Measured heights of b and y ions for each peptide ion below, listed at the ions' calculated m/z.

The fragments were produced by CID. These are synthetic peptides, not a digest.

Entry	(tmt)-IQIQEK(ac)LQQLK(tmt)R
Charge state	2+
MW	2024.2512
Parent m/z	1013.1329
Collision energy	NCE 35
343.254 3201 b1
471.313 6699 b2
506.305 300 b6 2+
507.835 200 y6 2+
532.377 1200 y2
562.847 400 b7 2+
584.397 3701 b3
592.887 800 y7 2+
626.877 500 b8 2+
645.461 1400 y3
657.409 700 y8 2+
690.906 500 b9 2+
712.456 4700 b4
721.438 1200 y9 2+
747.448 300 b10 2+
773.519 2400 y4
777.980 1100 y10 2+
841.498 10000 b5
901.578 3899 y5
926.077 6899 b11 2+
1014.662 200 y6
1124.688 4299 b7
1184.768 6001 y7
1252.746 3401 b8
1313.810 3601 y8
1380.805 2500 b9
1441.869 5601 y9
1493.889 1400 b10
1554.953 3201 y10
1683.011 4600 y11
1851.147 3401 b11

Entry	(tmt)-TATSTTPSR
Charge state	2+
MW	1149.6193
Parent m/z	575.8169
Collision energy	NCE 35
175.119 3257 y1
230.629 2791 y4 2+
262.151 698 y2
281.153 698 y5 2+
331.218 3257 b1
359.204 2559 y3
375.193 930 y7 2+
402.255 2559 b2
410.712 465 y8 2+
460.251 2791 y4
503.303 4883 b3
561.299 5815 y5
590.335 1860 b4
648.331 2791 y6
691.382 3721 b5
749.379 3257 y7
792.430 10000 b6
820.416 5815 y8
889.483 465 b7
976.515 6978 b8

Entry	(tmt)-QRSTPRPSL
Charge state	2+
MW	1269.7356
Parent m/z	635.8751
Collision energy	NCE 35
316.187 1025 y3
358.229 769 b1
457.264 6411 y8 2+
472.288 1538 y4
478.285 10000 b6 2+
514.330 2563 b2
526.812 513 b7 2+
569.341 2051 y5
570.328 9487 b8 2+
601.362 769 b3
670.388 1025 y6
702.410 769 b4
757.420 3333 y7
799.462 256 b5
913.521 769 y8
955.563 769 b6

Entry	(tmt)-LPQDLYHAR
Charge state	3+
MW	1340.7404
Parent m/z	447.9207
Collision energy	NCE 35
175.119 800 y1
192.111 1300 y3 2+
246.156 1400 y2
273.643 2200 y4 2+
330.185 5200 y5 2+
343.254 4399 b1
383.215 7002 y3
387.698 1200 y6 2+
440.307 300 b2
500.254 900 y8 2+
546.278 10000 y4
548.803 1300 b7 2+
568.366 1100 b3
584.322 700 b8 2+
659.362 1200 y5
683.393 8701 b4
774.389 1500 y6
796.477 2200 b5
959.540 600 b6

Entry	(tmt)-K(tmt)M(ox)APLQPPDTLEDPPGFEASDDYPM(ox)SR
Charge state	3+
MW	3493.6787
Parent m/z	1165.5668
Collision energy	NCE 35
506.239 300 y4
508.322 100 b5 2+
572.352 900 b6 2+
587.428 100 b1
620.878 100 b7 2+
669.302 900 y5
726.918 1100 b9 2+
744.309 100 y13 2+
777.442 300 b10 2+
784.329 400 y6
792.835 2200 y14 2+
805.501 300 b3
833.984 400 b11 2+
850.349 100 y15 2+
898.505 600 b12 2+
899.356 500 y7
914.870 200 y16 2+
956.018 10000 b13 2+
986.388 200 y8
1004.545 400 b14 2+
1015.637 400 b5
1057.426 300 y9
1079.449 700 y19 2+
1143.696 4099 b6
1176.502 600 y21 2+
1186.468 200 y10
1219.638 200 b18 2+
1240.749 100 b7
1255.156 200 b19 2+
1333.536 100 y11
1345.600 200 y24 2+
1356.186 500 b21 2+
1390.558 700 y12
1413.699 1500 b22 2+
1487.611 500 y13
1495.231 300 b23 2+
1584.663 7100 y14
1666.960 100 b11
1699.690 400 y15
1796.003 200 b12
1828.733 200 y16
1911.030 1500 b13